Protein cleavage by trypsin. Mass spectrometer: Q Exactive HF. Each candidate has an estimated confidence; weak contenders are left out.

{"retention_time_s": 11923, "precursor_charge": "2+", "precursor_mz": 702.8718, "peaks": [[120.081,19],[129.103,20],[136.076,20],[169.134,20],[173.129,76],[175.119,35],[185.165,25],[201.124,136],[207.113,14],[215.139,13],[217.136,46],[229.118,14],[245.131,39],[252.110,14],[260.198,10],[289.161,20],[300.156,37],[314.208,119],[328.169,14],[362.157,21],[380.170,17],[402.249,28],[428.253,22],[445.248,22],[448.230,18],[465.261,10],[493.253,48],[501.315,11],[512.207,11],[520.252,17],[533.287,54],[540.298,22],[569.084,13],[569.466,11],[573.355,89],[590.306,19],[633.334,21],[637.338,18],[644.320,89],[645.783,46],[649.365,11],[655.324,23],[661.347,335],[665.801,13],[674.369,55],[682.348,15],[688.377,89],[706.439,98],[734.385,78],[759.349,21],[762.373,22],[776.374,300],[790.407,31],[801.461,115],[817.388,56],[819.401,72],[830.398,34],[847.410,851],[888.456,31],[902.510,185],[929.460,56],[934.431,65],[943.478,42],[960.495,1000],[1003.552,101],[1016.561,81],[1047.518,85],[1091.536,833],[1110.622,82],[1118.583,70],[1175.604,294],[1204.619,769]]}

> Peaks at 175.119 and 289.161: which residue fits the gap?
The difference is 114.042, which corresponds to asparagine (N), residue mass 114.043.

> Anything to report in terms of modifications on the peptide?
Nope.

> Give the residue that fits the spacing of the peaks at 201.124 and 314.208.
The separation is 113.084, consistent with leucine or isoleucine (L/I) at residue mass 113.084.

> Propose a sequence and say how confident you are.
TVLMLADQMLNR
Assignment confidence: confident, 99%

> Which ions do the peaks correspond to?
y1 +R: 175.12
y2 +N: 289.16
y3 +L: 402.25
y4 +M: 533.29
y5 +Q: 661.35
y6 +D: 776.37
y7 +A: 847.41
y8 +L: 960.50
y9 +M: 1091.54
y10 +L: 1204.62
b2 +TV: 201.12
b3 +L: 314.21
b4 +M: 445.25
y5-NH3: 644.32
y6-NH3: 759.35
a2: 173.13
int. LM-CO: 217.14
int. LM: 245.13
int. LAD: 300.16

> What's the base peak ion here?
The ion at m/z 960.495 is y8, corresponding to the last 8 residues (LADQMLNR), charge 1+.

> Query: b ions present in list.
b2, b3 and b4.